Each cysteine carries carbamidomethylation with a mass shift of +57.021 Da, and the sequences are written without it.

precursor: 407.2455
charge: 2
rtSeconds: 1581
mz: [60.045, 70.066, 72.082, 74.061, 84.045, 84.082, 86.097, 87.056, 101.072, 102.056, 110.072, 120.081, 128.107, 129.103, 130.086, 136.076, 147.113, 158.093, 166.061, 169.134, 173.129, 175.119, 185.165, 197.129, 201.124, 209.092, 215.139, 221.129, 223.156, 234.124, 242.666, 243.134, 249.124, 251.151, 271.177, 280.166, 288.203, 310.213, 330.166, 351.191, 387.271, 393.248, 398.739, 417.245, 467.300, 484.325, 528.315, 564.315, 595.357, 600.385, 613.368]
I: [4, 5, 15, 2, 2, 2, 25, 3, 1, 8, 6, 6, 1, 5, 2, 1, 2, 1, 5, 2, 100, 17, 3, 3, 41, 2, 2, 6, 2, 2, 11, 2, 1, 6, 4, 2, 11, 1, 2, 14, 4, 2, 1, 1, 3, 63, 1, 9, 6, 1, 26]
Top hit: SLEPVIR
Probability correct: 0.99
Competing matches: n/a
Mods: none
Elemental formula: C36H64N10O11
Theoretical neutral mass: 812.4756 Da
Share of listed intensity explained: 80%
Cleavages seen: 5 of 6
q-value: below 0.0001
From protein: YicC family protein (GPY51_16040, A0A6L9JU16)
Residues: 44-50
Protein's organism: Photorhabdus laumondii
Observed mass: 812.476 Da
Stretches of unproven order: S1-L2
Marked peaks: 175.119: y1 | 288.203: y2 | 387.271: y3 | 484.325: y4 | 242.666: y4++ | 613.368: y5 | 201.124: b2 | 330.166: b3 | 158.093: y1-NH3 | 271.177: y2-NH3 | 467.300: y4-NH3 | 595.357: y5-H2O | 60.045: a1 | 173.129: a2 | 169.134: internal PV-CO | 197.129: internal PV | 215.139: internal LE-CO | 243.134: internal LE | 310.213: internal PVI | 70.066: imm(P) | 72.082: imm(V) | 84.045: imm(E-H2O) | 86.097: imm(L/I) | 102.056: imm(E)

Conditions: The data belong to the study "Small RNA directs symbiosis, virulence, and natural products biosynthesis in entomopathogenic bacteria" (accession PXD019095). Sample species: Photorhabdus laumondii. enzyme=trypsin. Measured on Q Exactive.